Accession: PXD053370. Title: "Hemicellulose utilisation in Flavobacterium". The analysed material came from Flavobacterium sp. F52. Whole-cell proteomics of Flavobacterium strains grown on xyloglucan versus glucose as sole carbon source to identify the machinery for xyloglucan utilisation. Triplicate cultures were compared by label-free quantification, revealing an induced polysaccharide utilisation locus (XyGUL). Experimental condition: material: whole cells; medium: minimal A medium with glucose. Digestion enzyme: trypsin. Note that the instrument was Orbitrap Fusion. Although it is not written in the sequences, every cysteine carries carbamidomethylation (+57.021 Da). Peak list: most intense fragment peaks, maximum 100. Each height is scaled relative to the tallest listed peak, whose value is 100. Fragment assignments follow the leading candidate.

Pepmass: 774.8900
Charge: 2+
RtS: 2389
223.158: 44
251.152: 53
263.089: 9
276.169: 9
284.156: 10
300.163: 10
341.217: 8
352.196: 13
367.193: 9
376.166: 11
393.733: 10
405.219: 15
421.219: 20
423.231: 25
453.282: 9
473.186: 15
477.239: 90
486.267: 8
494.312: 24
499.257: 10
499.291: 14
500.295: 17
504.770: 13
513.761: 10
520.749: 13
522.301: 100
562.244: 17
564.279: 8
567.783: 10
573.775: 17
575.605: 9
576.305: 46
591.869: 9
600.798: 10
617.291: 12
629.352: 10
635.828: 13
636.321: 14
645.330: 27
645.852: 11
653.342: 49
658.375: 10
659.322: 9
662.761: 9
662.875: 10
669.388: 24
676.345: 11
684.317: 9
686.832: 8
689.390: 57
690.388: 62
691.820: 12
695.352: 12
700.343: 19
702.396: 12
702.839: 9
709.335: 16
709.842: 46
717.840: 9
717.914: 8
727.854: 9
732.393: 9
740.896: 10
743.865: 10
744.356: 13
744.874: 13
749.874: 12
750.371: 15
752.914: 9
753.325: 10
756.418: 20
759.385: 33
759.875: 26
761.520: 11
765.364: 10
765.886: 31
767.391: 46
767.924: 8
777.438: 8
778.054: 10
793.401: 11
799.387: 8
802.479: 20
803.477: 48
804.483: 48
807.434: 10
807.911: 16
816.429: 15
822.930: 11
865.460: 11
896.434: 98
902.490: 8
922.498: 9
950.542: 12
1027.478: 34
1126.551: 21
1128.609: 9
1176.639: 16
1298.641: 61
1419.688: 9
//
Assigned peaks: a2 (223.158), b2 (251.152), b3 (352.196), b4-H2O (405.219), b4 (423.231), b5 (522.301), y5 (636.321), b6 (653.342), b7-H2O (732.393), precursor-H2O++ (765.886), y6 (799.387), y7 (896.434), y8 (1027.478), y9 (1126.551), y11 (1298.641)
Best candidate: HITAVMPYFGWAR
Posterior probability: 99%
Other possibilities: -
Mods: none
Calculated monoisotopic mass: 1547.7707 Da
Error: -3.4 ppm
Share of listed intensity explained: 29%
Backbone bonds with an ion: 7 of 12
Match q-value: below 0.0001
Residues whose order the peaks leave open: H1-I2, F9-R13